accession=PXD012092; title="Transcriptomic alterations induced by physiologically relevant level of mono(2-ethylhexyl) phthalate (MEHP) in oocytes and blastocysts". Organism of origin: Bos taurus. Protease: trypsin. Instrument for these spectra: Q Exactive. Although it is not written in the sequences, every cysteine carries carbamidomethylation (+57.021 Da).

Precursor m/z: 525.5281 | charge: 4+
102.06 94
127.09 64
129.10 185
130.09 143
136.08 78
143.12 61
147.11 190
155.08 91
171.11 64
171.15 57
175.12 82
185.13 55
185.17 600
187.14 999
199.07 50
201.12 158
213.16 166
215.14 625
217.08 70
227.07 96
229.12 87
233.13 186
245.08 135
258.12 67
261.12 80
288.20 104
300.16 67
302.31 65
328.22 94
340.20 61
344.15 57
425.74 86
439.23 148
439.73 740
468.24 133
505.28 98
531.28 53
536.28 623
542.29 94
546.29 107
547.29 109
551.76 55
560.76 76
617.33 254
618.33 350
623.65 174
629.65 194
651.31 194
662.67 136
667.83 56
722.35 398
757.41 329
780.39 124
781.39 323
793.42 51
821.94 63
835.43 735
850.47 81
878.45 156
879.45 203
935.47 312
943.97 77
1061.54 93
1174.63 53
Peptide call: IVEDEPNKICEADRVAIK
Confidence in the match: high
Not ruled out: nothing close
Elemental formula: C89H151N25O31S | Cleavages seen: 8 of 17 | From protein: Exportin-2 (CSE1L, A5D785) | Protein's organism: Bos taurus | Order not fixed by the main ion series: P6-K8, C10-I17
Ion assignments: y1 at 147.11, y9 at 1061.54, y9 2+ at 531.28, y10 at 1174.63, y13 2+ at 757.41, y13 3+ at 505.28, y14 2+ at 821.94, y15 2+ at 879.45, y16 2+ at 943.97, y16 3+ at 629.65, y17 3+ at 662.67, b2 at 213.16, y1-H2O at 129.10, y1-NH3 at 130.09, a2 at 185.17, int. PNK at 340.20, int. VED at 344.15, imm(E) at 102.06